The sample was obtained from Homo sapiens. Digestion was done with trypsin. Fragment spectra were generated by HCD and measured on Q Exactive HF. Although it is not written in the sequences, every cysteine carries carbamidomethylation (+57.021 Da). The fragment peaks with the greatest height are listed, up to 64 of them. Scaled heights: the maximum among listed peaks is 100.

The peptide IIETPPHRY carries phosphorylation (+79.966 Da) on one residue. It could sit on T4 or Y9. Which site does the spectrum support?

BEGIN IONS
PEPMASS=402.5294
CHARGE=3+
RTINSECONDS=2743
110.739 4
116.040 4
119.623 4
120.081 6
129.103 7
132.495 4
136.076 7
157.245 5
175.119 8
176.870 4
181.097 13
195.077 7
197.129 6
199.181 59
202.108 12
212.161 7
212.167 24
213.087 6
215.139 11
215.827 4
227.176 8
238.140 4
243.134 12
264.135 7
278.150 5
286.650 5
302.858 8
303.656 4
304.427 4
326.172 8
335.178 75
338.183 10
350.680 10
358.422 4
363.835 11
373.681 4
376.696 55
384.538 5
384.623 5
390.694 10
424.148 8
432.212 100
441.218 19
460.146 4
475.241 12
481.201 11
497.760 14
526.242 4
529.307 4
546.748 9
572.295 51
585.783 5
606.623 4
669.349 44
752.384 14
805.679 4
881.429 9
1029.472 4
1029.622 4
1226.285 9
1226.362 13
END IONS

The ions y5(2+) at 335.178, y4 at 572.295 and y5 at 669.349 fit T4 and not Y9. The modification lies on T4, hence IIET[Phospho]PPHRY.

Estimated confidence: near certain
Ions assigned: y5(2+) (335.178); a2 (199.181); y6-98(2+) (376.696); y4 (572.295); y5 (669.349); y7-98(2+) (441.218); y6-98 (752.384); y8-98(2+) (497.760); int IE (243.134); y3 (475.241); int IE-28 (215.139); y7-18(2+) (481.201); y2 (338.183); y7-98 (881.429); y8(2+) (546.748); b2 (227.176); int IET[Phospho] (424.148); imm. Y (136.076); y4(2+) (286.650)